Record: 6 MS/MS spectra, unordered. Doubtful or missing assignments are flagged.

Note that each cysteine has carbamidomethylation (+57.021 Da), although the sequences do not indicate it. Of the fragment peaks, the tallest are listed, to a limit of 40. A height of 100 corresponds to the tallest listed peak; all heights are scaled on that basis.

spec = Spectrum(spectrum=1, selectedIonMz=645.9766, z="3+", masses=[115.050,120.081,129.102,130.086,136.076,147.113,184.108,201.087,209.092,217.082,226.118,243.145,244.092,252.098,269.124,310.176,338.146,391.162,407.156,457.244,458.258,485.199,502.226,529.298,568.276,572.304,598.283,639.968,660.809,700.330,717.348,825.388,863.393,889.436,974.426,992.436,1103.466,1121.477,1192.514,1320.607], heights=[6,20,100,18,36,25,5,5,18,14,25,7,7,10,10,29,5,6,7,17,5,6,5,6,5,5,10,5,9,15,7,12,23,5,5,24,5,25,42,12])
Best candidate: unassigned

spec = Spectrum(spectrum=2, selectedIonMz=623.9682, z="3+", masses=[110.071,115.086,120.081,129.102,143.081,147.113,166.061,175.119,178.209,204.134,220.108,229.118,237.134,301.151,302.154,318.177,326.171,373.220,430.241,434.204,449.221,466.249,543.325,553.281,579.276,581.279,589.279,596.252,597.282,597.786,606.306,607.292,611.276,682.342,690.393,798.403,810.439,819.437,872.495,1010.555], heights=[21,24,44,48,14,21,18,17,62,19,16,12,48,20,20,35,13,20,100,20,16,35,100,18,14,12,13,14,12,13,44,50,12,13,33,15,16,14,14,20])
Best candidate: unidentified

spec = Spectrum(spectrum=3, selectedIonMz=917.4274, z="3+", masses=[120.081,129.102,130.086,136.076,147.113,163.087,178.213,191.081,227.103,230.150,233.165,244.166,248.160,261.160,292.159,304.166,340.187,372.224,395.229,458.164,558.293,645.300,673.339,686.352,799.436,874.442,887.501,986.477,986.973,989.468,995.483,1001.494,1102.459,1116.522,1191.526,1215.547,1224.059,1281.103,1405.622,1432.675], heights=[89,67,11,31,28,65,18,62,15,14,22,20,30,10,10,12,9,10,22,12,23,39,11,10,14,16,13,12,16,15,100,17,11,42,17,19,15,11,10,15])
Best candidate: (ac)-FLN(deam)NNDPRFEDTKDSDLQYFTK
Est. probability: 0.30
Not ruled out: (ac)-FLNN(deam)NDPRFEDTKDSDLQYFTK (0.25); (ac)-FLNNN(deam)DPRFEDTKDSDLQYFTK (0.20); (ac)-FLNNNDPRFEDTKDSDLQYFTK via the M+1 peak (0.15)
Interpreted peaks, taking the likeliest candidate: 120.081 is immonium F; 129.102 is y1-H2O; 130.086 is y1-NH3; 136.076 is immonium Y; 147.113 is y1; 230.150 is y2-H2O; 248.160 is y2; 395.229 is y3; 558.293 is y4; 645.300 is int PRFED; 673.339 is y11++; 686.352 is y5; 799.436 is y6; 986.477 is y16-H2O++; 986.973 is y16-NH3++; 995.483 is y16++; 1001.494 is y8; 1116.522 is y9; 1215.547 is y20-H2O++; 1281.103 is y21++

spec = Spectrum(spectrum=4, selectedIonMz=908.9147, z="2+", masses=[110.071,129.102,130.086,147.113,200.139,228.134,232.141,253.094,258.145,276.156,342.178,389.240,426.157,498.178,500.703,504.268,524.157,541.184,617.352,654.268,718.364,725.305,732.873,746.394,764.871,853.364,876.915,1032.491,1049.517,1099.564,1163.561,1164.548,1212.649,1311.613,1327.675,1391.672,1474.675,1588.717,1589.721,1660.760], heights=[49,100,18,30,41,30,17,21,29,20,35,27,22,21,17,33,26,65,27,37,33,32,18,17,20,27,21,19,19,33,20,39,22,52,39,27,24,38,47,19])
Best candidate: (ac)-N(deam)MHDLAQM(ox)AEIDLEK
Est. probability: 0.90
Monoisotopic mass: 1815.8019 Da
Precursor mass error: +7.1 ppm
Interpreted peaks: 110.071 is immonium H; 129.102 is y1-H2O; 130.086 is y1-NH3; 147.113 is y1; 253.094 is int HD; 258.145 is y2-H2O; 276.156 is y2; 389.240 is y3; 500.703 is b8++; 504.268 is y4; 617.352 is y5; 654.268 is b5; 725.305 is b6; 732.873 is y13-CH4SO++; 746.394 is y6; 764.871 is y13++; 853.364 is b7; 876.915 is parent-CH4SO++; 1099.564 is y10-CH4SO; 1163.561 is y10; 1212.649 is y11-CH4SO; 1327.675 is y12-CH4SO; 1391.672 is y12

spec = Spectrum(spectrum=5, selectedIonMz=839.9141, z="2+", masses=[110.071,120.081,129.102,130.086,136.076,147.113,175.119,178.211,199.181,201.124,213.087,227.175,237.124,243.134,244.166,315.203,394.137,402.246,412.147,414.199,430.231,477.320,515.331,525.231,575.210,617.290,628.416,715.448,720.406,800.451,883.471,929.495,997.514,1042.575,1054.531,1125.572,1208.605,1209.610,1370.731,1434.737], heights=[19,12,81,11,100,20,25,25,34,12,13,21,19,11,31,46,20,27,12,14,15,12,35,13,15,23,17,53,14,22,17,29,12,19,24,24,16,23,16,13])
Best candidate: none found

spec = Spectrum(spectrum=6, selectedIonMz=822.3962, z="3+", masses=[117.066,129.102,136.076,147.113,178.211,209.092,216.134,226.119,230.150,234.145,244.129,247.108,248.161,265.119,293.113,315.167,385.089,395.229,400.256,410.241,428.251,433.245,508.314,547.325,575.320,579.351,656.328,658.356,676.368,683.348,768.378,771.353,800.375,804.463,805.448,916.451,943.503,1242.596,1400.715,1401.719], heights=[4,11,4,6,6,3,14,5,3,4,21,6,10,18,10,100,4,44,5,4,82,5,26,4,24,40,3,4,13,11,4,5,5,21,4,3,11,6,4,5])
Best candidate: unassigned

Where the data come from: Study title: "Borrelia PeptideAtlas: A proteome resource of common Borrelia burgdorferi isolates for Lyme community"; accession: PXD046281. The sample under study is from Borreliella burgdorferi.